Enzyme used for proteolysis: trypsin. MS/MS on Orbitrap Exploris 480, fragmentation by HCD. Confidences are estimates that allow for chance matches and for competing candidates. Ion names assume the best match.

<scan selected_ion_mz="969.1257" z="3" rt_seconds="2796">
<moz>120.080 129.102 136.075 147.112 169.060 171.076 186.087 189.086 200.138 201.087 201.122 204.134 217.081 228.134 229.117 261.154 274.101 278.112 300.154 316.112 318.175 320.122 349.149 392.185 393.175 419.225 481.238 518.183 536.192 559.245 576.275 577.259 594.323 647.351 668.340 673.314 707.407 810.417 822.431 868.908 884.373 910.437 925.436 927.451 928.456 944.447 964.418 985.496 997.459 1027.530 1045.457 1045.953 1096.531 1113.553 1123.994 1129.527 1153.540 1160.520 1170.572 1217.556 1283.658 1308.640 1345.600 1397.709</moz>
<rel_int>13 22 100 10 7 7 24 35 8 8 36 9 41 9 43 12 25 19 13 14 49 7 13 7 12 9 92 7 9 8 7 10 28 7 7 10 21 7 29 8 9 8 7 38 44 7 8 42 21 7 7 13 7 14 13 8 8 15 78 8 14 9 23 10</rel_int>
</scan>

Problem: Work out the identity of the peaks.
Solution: 120.080 = immonium F, 129.102 = y1-H2O, 136.075 = immonium Y, 147.112 = y1, 186.087 = int GQ, 189.086 = a2, 200.138 = int NL-CO, 201.122 = int DL-CO, 204.134 = y2, 217.081 = b2, 228.134 = int NL, 229.117 = int DL, 261.154 = y3, 274.101 = b3, 278.112 = int YN, 318.175 = y4, 320.122 = int GFD, 349.149 = int YGQ, 481.238 = y5, 518.183 = b5-H2O, 536.192 = b5, 594.323 = y6, 707.407 = y7, 822.431 = y8, 884.373 = b8, 985.496 = y9, 997.459 = b9, 1096.531 = y10-NH3, 1113.553 = y10, 1153.540 = y11-NH3, 1160.520 = b10, 1170.572 = y11, 1283.658 = y12, 1345.600 = b12, 1397.709 = y13

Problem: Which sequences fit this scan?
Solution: SEGFDYKGLYGQYNLGQYDLIYGGGK [0.99]

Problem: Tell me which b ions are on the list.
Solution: b2, b3, b5, b8, b9, b10 and b12.

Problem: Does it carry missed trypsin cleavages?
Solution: Missed after K7; count 1.